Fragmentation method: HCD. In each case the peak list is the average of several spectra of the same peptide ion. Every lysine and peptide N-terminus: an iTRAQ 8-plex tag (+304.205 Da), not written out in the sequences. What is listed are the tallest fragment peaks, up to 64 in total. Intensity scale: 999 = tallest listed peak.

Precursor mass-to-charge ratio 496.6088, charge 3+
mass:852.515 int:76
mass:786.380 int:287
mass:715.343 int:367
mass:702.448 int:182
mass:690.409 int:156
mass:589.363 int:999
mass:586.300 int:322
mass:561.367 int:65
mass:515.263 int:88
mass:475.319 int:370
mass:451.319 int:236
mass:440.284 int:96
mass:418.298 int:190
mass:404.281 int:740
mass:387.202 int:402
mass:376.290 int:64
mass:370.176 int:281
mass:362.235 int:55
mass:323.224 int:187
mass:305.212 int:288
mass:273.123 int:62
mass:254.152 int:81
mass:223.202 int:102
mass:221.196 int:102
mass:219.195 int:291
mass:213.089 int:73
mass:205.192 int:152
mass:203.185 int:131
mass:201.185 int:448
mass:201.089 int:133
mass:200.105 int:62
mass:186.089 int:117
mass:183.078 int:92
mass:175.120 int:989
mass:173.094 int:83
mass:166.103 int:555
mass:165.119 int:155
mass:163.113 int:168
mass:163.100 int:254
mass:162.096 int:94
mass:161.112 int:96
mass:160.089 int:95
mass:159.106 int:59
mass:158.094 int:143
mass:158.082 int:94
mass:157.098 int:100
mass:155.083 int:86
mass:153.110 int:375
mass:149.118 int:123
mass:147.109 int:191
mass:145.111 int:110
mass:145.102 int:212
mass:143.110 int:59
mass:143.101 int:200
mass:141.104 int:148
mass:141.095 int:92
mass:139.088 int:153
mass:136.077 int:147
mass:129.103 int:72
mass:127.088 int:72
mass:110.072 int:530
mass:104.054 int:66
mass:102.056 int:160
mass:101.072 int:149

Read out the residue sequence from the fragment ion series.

The precursor, m/z 496.6088 with charge state 3+, has neutral mass 1486.805 Da.

y series, C-terminal residue first, counted from water plus a proton (19.018):
y1 175.120: +156.102 = R
y3 387.202: +212.082 = possibly D + P
y4 515.263: +128.061 = Q
y5 586.300: +71.037 = A
y6 715.343: +129.043 = E
y7 786.380: +71.037 = A
Last y -> MH+ (whole peptide): 701.43 = residues left unassigned

Beginning at a proton (1.007), read the b ions from the N-terminus:
b1 404.281: +403.274 = V with the terminal +304.21
b2 475.319: +71.038 = A
b3 589.363: +114.044 = N
b4 702.448: +113.085 = L/I

The steps fix VANLAEAQ(212.082 Da)R, where a mass stands for residues that they leave open. Each L may be isoleucine.

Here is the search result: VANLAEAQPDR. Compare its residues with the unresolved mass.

212.082 Da is PD, whose residues add up to 212.080.
Its calculated mass is 1486.805 Da, and the precursor gives 1486.805.

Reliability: almost certain, 99%
Assignments: y1 175.120, y3 387.202, y4 515.263, y5 586.300, y6 715.343, y7 786.380, b1 404.281, b2 475.319, b3 589.363, b4 702.448, y1-NH3 158.094, y2-NH3 273.123, y3-NH3 370.176, a1 376.290, a3 561.367, internal AE-CO 173.094, internal AE-H2O 183.078, internal AN 186.089, internal AQ 200.105, internal AE 201.089, internal PD 213.089, immonium Q 101.072, immonium E 102.056, whole tag 305.212